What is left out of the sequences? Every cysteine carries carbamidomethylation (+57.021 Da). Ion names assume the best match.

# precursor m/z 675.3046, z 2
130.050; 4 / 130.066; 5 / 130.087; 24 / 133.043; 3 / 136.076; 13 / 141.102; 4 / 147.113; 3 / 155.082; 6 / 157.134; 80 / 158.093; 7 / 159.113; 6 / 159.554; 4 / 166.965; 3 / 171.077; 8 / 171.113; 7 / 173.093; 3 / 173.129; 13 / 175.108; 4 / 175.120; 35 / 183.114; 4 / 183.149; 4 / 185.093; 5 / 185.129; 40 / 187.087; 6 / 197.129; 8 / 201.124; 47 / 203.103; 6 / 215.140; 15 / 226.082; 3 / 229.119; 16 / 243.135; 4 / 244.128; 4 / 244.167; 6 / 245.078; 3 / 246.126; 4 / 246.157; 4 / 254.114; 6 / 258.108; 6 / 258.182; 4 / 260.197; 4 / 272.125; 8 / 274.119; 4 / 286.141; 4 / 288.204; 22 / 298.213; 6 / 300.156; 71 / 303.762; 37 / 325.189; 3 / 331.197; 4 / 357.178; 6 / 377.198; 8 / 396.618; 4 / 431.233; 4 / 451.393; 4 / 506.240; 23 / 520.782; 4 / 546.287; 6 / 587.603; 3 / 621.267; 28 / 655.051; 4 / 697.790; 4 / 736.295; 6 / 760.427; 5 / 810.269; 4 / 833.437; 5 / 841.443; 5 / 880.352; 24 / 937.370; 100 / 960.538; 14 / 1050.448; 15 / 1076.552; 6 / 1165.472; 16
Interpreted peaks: 157.134 -> a(2), 158.093 -> y(1)-NH3, 171.113 -> int. IG, 175.120 -> y(1), 185.129 -> b(2), 201.124 -> int. LD-CO, 229.119 -> int. LD, 245.078 -> int. DE, 246.157 -> y(2), 286.141 -> int. DIG, 300.156 -> b(3), 377.198 -> y(3), 506.240 -> y(4), 621.267 -> y(5), 736.295 -> y(6), 880.352 -> y(8), 937.370 -> y(9), 1050.448 -> y(10), 1165.472 -> y(11)
Top hit: ALDIGGSDDEMAR
Confidence: 99%
Could also be: -
Chemical formula: C53H88N16O23S
Monoisotopic mass: 1348.5929 Da
Error: +1.3 ppm
Backbone bonds with an ion: 10 of 12
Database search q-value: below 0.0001
Species: Equus caballus
Measured neutral mass: 1348.595 Da

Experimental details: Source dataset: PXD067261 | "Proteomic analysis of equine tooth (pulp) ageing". Sample from Equus caballus. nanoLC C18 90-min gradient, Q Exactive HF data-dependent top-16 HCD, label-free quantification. Conditions of this sample: material: dental pulp of cheek tooth; extract: guanidine hydrochloride extract. The enzyme used for digestion was trypsin. Recorded on Q Exactive HF.